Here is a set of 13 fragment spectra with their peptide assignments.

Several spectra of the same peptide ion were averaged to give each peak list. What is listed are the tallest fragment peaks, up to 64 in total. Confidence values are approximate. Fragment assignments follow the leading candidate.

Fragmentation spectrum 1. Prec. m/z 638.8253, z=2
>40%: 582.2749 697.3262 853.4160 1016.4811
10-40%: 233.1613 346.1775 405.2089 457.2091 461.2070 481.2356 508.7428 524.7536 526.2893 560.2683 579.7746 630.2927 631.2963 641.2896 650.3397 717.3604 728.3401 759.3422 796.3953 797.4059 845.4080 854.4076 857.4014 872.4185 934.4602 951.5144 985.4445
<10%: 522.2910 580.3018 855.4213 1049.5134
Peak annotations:
233.1613 → a2
346.1775 → y3
457.2091 → internal-YGVH
461.2070 → y4
481.2356 → b4
508.7428 → y9²⁺
560.2683 → y5
580.3018 → b5
582.2749 → y10²⁺
630.2927 → p-NH3²⁺
697.3262 → y6
717.3604 → b6
796.3953 → y7
853.4160 → y8
854.4076 → y8 isotope
855.4213 → y8 2nd isotope
1016.4811 → y9
Hits:
  LFYGVHVDNGR - almost certain

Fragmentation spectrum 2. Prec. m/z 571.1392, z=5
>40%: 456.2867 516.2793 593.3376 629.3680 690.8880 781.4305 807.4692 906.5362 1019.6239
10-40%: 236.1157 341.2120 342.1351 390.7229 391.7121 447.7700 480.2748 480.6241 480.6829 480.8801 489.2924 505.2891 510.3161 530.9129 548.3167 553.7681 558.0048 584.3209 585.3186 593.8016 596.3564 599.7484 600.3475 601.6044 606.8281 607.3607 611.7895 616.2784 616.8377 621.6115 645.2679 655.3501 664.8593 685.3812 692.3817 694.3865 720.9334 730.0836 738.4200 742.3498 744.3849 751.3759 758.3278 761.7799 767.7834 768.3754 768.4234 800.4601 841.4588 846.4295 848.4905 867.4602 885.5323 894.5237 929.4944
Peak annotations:
456.2867 → y4
480.2748 → internal-PATPL
480.6241 → y13³⁺
510.3161 → y9²⁺
593.3376 → y5
596.3564 → y16³⁺
694.3865 → y6
730.0836 → y20³⁺
767.7834 → y21³⁺
807.4692 → y7
848.4905 → b17²⁺
885.5323 → y16-NH3²⁺
906.5362 → y8
1019.6239 → y9
Hits:
  LAPATPLSSNLPHLVALHLVLTHPAIR - highly likely

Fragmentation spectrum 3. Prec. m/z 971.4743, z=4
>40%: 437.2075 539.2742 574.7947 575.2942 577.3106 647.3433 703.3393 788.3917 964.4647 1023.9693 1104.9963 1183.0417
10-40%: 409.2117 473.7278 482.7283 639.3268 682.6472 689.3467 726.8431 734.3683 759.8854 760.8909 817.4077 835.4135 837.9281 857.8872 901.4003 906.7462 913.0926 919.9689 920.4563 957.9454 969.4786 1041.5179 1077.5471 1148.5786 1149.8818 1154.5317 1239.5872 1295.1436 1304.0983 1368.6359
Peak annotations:
409.2117 → b8-H2O²⁺
437.2075 → b4
473.7278 → b9-H2O²⁺
482.7283 → b9²⁺
539.2742 → b10²⁺
574.7947 → b11²⁺
575.2942 → b11²⁺ isotope
577.3106 → y5
647.3433 → b6
682.6472 → y18³⁺
703.3393 → b13²⁺
726.8431 → y13²⁺
734.3683 → b7
759.8854 → b14²⁺
788.3917 → b15²⁺
817.4077 → b8-H2O
835.4135 → b8
837.9281 → b16²⁺
857.8872 → y15²⁺
901.4003 → y16²⁺
957.9454 → y17²⁺
964.4647 → b9
1041.5179 → b19²⁺
1077.5471 → b10
1104.9963 → y19²⁺
1148.5786 → b11
1154.5317 → y20²⁺
1183.0417 → y21²⁺
1239.5872 → y22²⁺
1304.0983 → y23²⁺
Hits:
  HDALPISTELAQELGVYMLSFDRPGYAESDPHPAR - almost certain

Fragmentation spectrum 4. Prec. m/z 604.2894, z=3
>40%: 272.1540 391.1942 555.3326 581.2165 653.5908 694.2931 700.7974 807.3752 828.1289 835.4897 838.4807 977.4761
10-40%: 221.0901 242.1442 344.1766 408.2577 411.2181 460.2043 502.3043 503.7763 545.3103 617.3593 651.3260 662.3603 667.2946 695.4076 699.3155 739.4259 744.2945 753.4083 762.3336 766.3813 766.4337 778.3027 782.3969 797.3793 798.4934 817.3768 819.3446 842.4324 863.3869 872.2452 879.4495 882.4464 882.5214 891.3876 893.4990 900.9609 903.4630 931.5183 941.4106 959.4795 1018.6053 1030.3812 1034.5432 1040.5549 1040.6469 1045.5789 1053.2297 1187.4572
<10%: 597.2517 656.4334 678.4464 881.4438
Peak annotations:
221.0901 → b2
581.2165 → y4
694.2931 → y5
762.3336 → b7
807.3752 → y6
863.3869 → a8
891.3876 → b8
Hits:
  GYMPEALEILIDC[+57.0215]MR - highly likely

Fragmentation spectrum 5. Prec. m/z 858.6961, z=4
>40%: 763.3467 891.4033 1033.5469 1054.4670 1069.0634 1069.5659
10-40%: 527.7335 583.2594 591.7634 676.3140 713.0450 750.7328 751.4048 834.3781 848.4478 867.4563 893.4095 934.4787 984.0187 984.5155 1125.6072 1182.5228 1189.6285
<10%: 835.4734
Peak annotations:
527.7335 → y10²⁺
583.2594 → y11-NH3²⁺
591.7634 → y11²⁺
676.3140 → y6
713.0450 → b21³⁺
750.7328 → b22³⁺
763.3467 → y7
834.3781 → y8
835.4734 → b8
891.4033 → y9
934.4787 → b18²⁺
984.0187 → b19²⁺
984.5155 → b19²⁺ isotope
1033.5469 → b20²⁺
1054.4670 → y10
1069.0634 → b21²⁺
1069.5659 → b21²⁺ isotope
1125.6072 → b22²⁺
1182.5228 → y11
1189.6285 → b23²⁺
Hits:
  ILGVHIMAPN[+0.9840]AGEIIHEAVVALQYGASSEDVAR - highly likely

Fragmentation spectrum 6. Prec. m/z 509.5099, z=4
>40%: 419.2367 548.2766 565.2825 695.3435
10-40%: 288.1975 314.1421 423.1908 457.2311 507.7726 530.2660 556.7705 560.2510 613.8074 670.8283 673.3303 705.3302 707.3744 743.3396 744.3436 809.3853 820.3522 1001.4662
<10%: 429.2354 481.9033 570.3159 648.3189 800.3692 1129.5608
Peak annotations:
288.1975 → y2
419.2367 → y3
423.1908 → internal-HLGD
429.2354 → a4
457.2311 → b4
507.7726 → b9²⁺
530.2660 → y4-H2O
548.2766 → y4
556.7705 → b10-NH3²⁺
565.2825 → b10²⁺
570.3159 → b5
613.8074 → b11²⁺
670.8283 → b12²⁺
695.3435 → y5
707.3744 → b6
800.3692 → b14-NH3²⁺
809.3853 → y6
1129.5608 → b10
Hits:
  KDNVLHHLGDPNFEMIR - almost certain

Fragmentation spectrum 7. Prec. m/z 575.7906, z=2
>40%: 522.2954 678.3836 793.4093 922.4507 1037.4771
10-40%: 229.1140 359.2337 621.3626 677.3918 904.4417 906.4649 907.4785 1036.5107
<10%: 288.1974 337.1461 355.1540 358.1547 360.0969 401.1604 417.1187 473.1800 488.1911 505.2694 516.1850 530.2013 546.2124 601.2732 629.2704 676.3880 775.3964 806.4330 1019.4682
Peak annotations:
229.1140 → b2
288.1974 → y2
358.1547 → b3
359.2337 → y3
360.0969 → internal-DED
401.1604 → internal-EDGV
417.1187 → internal-DEDG
473.1800 → b4
505.2694 → y4-NH3
522.2954 → y4
530.2013 → b5
601.2732 → a6
621.3626 → y5
629.2704 → b6
678.3836 → y6
775.3964 → y7-H2O
793.4093 → y7
904.4417 → y8-H2O
922.4507 → y8
1019.4682 → y9-H2O
1037.4771 → y9
Hits:
  IDEDGVYALR - almost certain

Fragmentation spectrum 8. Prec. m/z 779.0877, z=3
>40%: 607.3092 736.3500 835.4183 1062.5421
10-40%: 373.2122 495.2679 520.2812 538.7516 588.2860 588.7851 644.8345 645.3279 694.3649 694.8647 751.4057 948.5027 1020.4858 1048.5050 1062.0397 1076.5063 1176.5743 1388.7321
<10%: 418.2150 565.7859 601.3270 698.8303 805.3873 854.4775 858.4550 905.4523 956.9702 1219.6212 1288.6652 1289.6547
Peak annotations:
373.2122 → y3
418.2150 → y7²⁺
495.2679 → internal-PLFH
520.2812 → y4
607.3092 → y5
644.8345 → b11²⁺
645.3279 → b11²⁺ isotope
694.3649 → b12²⁺
694.8647 → b12²⁺ isotope
736.3500 → y6
805.3873 → internal-PLFHFY
835.4183 → y7
854.4775 → b7
948.5027 → y8
956.9702 → y16²⁺
1062.0397 → y18²⁺
1062.5421 → y18²⁺ isotope
1219.6212 → y11
1288.6652 → b11
1289.6547 → b11 isotope
Hits:
  IVPLFHFYVDGVLVESFPTR - almost certain

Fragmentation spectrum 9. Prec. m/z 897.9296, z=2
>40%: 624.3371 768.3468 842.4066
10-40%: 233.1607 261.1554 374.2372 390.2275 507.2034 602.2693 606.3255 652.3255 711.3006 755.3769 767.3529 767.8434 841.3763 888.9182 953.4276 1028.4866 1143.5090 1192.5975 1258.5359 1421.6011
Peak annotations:
233.1607 → a2
261.1554 → b2
374.2372 → b3
390.2275 → y4
507.2034 → internal-IYDD
606.3255 → y6-H2O
624.3371 → y6
652.3255 → b5
711.3006 → y12²⁺
755.3769 → y7
767.3529 → b6
767.8434 → y13²⁺
768.3468 → y13²⁺ isotope
841.3763 → y14²⁺
842.4066 → y8
888.9182 → p-H2O²⁺
953.4276 → b7
1028.4866 → y9
1143.5090 → y10
1258.5359 → y11
1421.6011 → y12
Hits:
  IFIYDDWSMPHTAAK - almost certain

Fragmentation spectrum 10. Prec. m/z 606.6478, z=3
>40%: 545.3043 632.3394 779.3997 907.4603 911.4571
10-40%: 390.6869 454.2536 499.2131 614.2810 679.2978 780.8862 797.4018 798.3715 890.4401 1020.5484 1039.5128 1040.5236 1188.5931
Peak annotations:
390.6869 → b7-H2O²⁺
454.2536 → b4
545.3043 → y5
614.2810 → b5
632.3394 → y6
779.3997 → y7
780.8862 → y14²⁺
798.3715 → b7
890.4401 → y8-NH3
907.4603 → y8
911.4571 → b8
1020.5484 → y9
1039.5128 → b9
Hits:
  KEPVC[+57.0215]PSLQFSLMGPK - almost certain

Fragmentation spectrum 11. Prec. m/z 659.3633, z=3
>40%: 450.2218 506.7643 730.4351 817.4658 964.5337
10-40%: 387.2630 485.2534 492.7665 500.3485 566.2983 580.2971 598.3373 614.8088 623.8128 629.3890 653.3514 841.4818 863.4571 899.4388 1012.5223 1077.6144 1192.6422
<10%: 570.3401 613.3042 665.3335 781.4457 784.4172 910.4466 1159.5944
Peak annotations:
387.2630 → y3
450.2218 → b7²⁺
485.2534 → b4
500.3485 → y4
506.7643 → b8²⁺
570.3401 → a5
580.2971 → b9²⁺
598.3373 → b5
614.8088 → b10-H2O²⁺
623.8128 → b10²⁺
629.3890 → y5
653.3514 → p-H2O³⁺
665.3335 → b11-H2O²⁺
730.4351 → y6
784.4172 → b6
817.4658 → y7
863.4571 → y14²⁺
899.4388 → b7
964.5337 → y8
1012.5223 → b8
1077.6144 → y9
1159.5944 → b9
1192.6422 → y10
Hits:
  HLPHLWDLFSTEIIVR - almost certain

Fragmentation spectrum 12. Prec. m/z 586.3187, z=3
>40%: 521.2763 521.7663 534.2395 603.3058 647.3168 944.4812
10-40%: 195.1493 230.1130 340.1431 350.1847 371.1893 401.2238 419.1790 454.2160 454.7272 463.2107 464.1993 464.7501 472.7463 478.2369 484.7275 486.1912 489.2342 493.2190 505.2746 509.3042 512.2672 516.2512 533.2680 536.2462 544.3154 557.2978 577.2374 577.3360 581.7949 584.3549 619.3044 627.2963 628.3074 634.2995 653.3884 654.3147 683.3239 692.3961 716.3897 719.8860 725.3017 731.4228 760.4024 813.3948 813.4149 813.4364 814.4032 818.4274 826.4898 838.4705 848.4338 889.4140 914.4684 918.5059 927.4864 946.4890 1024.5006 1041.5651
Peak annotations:
463.2107 → y4
472.7463 → y9²⁺
512.2672 → y10-H2O²⁺
521.2763 → y10²⁺
534.2395 → y5
603.3058 → b6
647.3168 → y6
716.3897 → b7
760.4024 → y7
813.4149 → y16-H2O²⁺
813.4364 → b8
944.4812 → y9
1024.5006 → y10-NH3
1041.5651 → y10
Hits:
  IAPSAYIPPSILAC[+57.0215]AGR - highly likely

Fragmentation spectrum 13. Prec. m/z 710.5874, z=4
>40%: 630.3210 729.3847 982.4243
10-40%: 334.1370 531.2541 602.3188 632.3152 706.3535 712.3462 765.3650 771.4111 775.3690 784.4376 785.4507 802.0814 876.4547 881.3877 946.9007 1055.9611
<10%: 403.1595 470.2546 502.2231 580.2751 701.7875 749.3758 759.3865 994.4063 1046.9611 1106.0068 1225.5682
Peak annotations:
334.1370 → internal-FAD
403.1595 → internal-MDGV
531.2541 → b5
580.2751 → b11-H2O²⁺
602.3188 → a6
630.3210 → b6
729.3847 → b7
765.3650 → y6
876.4547 → b8
946.9007 → y16²⁺
982.4243 → y17²⁺
1046.9611 → y18-H2O²⁺
1055.9611 → y18²⁺
1225.5682 → y10
Hits:
  KMDGVVVFADDSNVHSMELFDEVQK - highly likely

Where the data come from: Origin (species): Zea mays. Spectra were acquired by CID fragmentation.